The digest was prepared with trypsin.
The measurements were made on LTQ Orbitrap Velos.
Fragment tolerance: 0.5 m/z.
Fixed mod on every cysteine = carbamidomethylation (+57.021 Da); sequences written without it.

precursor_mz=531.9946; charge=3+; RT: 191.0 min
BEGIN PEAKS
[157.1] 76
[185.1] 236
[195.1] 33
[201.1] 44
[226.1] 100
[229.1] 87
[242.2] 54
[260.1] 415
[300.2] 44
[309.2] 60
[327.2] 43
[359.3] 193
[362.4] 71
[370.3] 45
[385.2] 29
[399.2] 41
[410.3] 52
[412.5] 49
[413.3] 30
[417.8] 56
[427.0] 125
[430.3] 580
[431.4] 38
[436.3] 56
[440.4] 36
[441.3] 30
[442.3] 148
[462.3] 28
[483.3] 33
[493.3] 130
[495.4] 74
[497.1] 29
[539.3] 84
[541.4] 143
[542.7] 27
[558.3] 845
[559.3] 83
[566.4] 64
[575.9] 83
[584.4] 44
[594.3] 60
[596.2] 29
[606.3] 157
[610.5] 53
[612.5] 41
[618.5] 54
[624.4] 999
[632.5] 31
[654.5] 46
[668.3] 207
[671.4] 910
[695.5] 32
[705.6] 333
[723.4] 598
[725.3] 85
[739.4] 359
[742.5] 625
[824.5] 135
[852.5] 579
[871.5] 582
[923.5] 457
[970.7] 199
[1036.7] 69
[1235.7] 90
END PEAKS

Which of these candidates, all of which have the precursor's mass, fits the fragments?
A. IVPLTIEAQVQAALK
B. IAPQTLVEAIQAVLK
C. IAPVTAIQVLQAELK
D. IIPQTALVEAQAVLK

B

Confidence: 99%
Fragment ions: 157.1 = a2; 185.1 = b2; 242.2 = y2-H2O; 260.1 = y2; 359.3 = y3; 362.4 = b7²⁺; 410.3 = b4; 417.8 = b8-H2O²⁺; 427.0 = b8²⁺; 430.3 = y4; 431.4 = y4 isotope; 436.3 = y8²⁺; 462.3 = b9²⁺; 483.3 = a5; 493.3 = b5-H2O; 541.4 = y5-NH3; 558.3 = y5; 559.3 = y5 isotope; 606.3 = b6-H2O; 618.5 = b12²⁺; 624.4 = b6; 654.5 = y6-NH3; 668.3 = b13²⁺; 671.4 = y6; 705.6 = y13²⁺; 723.4 = b7; 742.5 = y7; 824.5 = a8; 852.5 = b8; 871.5 = y8; 923.5 = b9; 970.7 = y9; 1036.7 = b10; 1235.7 = b12